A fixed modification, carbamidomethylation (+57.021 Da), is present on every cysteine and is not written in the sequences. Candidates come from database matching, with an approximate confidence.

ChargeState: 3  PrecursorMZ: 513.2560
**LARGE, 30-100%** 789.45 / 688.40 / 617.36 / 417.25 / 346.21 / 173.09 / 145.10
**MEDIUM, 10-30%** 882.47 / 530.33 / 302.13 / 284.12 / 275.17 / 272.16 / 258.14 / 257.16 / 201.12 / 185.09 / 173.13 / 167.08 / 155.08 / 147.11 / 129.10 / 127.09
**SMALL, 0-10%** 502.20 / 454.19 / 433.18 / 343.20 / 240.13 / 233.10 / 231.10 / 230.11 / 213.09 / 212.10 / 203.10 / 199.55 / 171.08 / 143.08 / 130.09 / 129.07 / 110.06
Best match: ATEMSTQTASLAAQK, probability 0.99
Precursor error: +0.5 ppm
Matched intensity: 86%
Bond coverage: 11 of 14
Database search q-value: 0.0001
Observed mass: 1536.746 Da
Order not shown by the fragments: A1-T2, S5-Q7
Explained peaks: 147.11: y1; 275.17: y2; 346.21: y3; 417.25: y4; 530.33: y5; 617.36: y6; 688.40: y7; 789.45: y8; 173.09: b2; 302.13: b3; 433.18: b4; 129.10: y1-H2O; 130.09: y1-NH3; 257.16: y2-H2O; 258.14: y2-NH3; 155.08: b2-H2O; 284.12: b3-H2O; 502.20: b5-H2O; 145.10: a2; 143.08: int AA; 173.13: int SL-CO; 201.12: int SL; 203.10: int TE-CO; 212.10: int TQ-H2O; 213.09: int TE-H2O; 230.11: int TQ; 231.10: int TE; 272.16: int ASL; 343.20: int ASLA

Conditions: The sample under study is from Schistosoma mansoni. Recorded for this sample: material: esophageal fragment; time: adult, 45 days after mouse infection. Digestion was done with trypsin.